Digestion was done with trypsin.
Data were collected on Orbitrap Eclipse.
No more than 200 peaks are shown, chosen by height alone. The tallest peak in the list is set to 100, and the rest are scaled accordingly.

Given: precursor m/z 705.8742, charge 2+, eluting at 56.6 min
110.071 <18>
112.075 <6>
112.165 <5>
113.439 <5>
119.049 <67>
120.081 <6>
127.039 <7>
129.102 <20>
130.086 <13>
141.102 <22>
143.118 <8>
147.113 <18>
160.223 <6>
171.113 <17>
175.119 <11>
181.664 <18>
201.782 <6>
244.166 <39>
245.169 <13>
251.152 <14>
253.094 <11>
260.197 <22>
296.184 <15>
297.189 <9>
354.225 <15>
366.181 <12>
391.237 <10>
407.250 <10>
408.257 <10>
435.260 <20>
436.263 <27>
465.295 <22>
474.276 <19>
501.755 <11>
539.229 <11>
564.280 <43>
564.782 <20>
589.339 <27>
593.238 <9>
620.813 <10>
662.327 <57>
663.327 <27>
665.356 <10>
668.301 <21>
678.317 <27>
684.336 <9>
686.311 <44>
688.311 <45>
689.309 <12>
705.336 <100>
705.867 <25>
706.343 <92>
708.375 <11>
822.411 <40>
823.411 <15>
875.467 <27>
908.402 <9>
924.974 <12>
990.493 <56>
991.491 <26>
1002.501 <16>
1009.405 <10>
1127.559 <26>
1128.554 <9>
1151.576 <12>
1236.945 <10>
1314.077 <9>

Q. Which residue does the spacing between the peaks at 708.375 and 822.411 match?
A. The two peaks differ by 114.036; this matches asparagine (N), residue mass 114.043.

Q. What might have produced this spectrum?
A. AVLHDTANPTMLK (99%)

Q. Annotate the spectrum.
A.
mz,ion
147.113,y1
260.197,y2
391.237,y3
589.339,y5
875.467,y8
990.493,y9
1127.559,y10
564.280,y10(2+)
171.113,b2
708.375,b7
822.411,b8
129.102,y1-H2O
130.086,y1-NH3
474.276,y4-H2O
1002.501,b10-H2O
501.755,b10-H2O(2+)
143.118,a2
110.071,imm(H)
564.782,y10(2+) isotope
823.411,b8 isotope
991.491,y9 isotope
1128.554,y10 isotope